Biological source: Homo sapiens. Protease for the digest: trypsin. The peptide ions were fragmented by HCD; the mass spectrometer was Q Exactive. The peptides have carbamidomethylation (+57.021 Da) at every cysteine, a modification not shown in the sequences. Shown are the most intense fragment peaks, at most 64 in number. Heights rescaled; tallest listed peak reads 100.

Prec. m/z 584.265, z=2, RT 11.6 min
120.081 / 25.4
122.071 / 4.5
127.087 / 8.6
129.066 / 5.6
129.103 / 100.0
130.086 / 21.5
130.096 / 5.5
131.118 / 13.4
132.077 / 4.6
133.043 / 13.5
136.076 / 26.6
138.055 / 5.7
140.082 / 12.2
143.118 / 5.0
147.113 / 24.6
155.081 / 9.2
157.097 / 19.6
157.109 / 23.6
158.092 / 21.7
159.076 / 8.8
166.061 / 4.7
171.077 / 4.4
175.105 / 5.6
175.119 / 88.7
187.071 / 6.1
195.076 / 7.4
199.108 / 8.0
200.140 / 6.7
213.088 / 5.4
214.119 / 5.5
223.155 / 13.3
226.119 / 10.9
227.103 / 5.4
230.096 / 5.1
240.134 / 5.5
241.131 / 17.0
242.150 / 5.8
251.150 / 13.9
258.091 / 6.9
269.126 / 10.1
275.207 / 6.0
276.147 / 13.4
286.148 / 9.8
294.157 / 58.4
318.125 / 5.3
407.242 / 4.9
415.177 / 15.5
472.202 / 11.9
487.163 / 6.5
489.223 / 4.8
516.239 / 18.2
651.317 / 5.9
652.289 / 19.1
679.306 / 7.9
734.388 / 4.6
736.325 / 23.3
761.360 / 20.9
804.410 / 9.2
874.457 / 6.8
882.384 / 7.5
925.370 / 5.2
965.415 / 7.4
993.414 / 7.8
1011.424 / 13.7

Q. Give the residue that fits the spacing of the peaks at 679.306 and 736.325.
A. The residue matching the gap of 57.019 is glycine (G), residue mass 57.021.

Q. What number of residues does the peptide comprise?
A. The peptide has 9 residues.

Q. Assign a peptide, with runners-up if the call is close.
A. RETEYGPCR (near certain)

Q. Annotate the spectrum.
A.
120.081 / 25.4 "n/a"
122.071 / 4.5 "n/a"
127.087 / 8.6 "n/a"
129.066 / 5.6 "n/a"
129.103 / 100.0 "n/a"
130.086 / 21.5 "n/a"
130.096 / 5.5 "n/a"
131.118 / 13.4 "n/a"
132.077 / 4.6 "n/a"
133.043 / 13.5 "immonium C(cam)"
136.076 / 26.6 "immonium Y"
138.055 / 5.7 "n/a"
140.082 / 12.2 "n/a"
143.118 / 5.0 "n/a"
147.113 / 24.6 "n/a"
155.081 / 9.2 "n/a"
157.097 / 19.6 "n/a"
157.109 / 23.6 "y1-H2O"
158.092 / 21.7 "y1-NH3"
159.076 / 8.8 "n/a"
166.061 / 4.7 "n/a"
171.077 / 4.4 "n/a"
175.105 / 5.6 "n/a"
175.119 / 88.7 "y1"
187.071 / 6.1 "n/a"
195.076 / 7.4 "n/a"
199.108 / 8.0 "n/a"
200.140 / 6.7 "n/a"
213.088 / 5.4 "n/a"
214.119 / 5.5 "n/a"
223.155 / 13.3 "n/a"
226.119 / 10.9 "n/a"
227.103 / 5.4 "n/a"
230.096 / 5.1 "n/a"
240.134 / 5.5 "n/a"
241.131 / 17.0 "n/a"
242.150 / 5.8 "n/a"
251.150 / 13.9 "n/a"
258.091 / 6.9 "n/a"
269.126 / 10.1 "b2-NH3"
275.207 / 6.0 "n/a"
276.147 / 13.4 "n/a"
286.148 / 9.8 "b2"
294.157 / 58.4 "n/a"
318.125 / 5.3 "y2-NH3"
407.242 / 4.9 "n/a"
415.177 / 15.5 "y3-NH3"
472.202 / 11.9 "y4-NH3"
487.163 / 6.5 "n/a"
489.223 / 4.8 "y4"
516.239 / 18.2 "b4"
651.317 / 5.9 "n/a"
652.289 / 19.1 "y5"
679.306 / 7.9 "b5"
734.388 / 4.6 "n/a"
736.325 / 23.3 "b6"
761.360 / 20.9 "n/a"
804.410 / 9.2 "n/a"
874.457 / 6.8 "n/a"
882.384 / 7.5 "y7"
925.370 / 5.2 "n/a"
965.415 / 7.4 "a8"
993.414 / 7.8 "b8"
1011.424 / 13.7 "y8"

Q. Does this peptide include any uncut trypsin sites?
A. missed=1; after R1.

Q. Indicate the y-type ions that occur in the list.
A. y1, y4, y5, y7 and y8.

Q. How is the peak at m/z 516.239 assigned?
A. The peak at m/z 516.239 is assigned to b4, which represents the first 4 residues (RETE), charge 1+.